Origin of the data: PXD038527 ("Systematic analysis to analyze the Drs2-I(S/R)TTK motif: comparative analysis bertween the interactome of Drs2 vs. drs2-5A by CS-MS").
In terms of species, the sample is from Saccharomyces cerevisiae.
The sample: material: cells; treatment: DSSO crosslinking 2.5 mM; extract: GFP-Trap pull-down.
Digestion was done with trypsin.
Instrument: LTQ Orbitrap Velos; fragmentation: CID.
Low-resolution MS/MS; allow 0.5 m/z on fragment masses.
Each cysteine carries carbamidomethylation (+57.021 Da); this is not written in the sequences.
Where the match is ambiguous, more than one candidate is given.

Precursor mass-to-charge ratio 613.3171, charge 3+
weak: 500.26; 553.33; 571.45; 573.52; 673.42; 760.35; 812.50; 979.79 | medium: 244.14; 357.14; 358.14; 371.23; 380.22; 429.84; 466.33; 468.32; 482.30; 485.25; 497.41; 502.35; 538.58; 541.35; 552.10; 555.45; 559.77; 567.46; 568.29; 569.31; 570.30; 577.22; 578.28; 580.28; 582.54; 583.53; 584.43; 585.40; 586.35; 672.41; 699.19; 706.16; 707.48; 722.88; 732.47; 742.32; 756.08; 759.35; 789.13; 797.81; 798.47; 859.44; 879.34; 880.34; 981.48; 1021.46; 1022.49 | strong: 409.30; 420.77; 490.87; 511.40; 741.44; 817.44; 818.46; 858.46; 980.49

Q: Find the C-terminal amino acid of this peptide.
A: Lysine, i.e. K.

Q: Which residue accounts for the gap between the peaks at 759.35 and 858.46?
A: The gap is 99.11, which matches valine (V), residue mass 99.07.

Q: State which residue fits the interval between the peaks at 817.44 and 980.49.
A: The step is 163.05; tyrosine (Y) has residue mass 163.06 and matches it.

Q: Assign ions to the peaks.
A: 357.14 is y3, 817.44 is y7, 409.30 is y7++, 980.49 is y8, 490.87 is y8++, 672.41 is b6, 759.35 is b7, 380.22 is b7++, 858.46 is b8, 429.84 is b8++, 1021.46 is b9, 511.40 is b9++, 559.77 is b10++, 741.44 is b13++, 797.81 is b14++, 420.77 is b8-H2O++, 502.35 is b9-H2O++, 760.35 is b7 isotope, 818.46 is y7 isotope, 859.44 is b8 isotope, 981.48 is y8 isotope, 1022.49 is b9 isotope

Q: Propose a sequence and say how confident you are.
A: RDLSEASVYPEYALPK
Probability: 0.99

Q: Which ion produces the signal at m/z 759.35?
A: The ion observed at m/z 759.35 is b7. It represents the first 7 residues (RDLSEAS), charge 1+.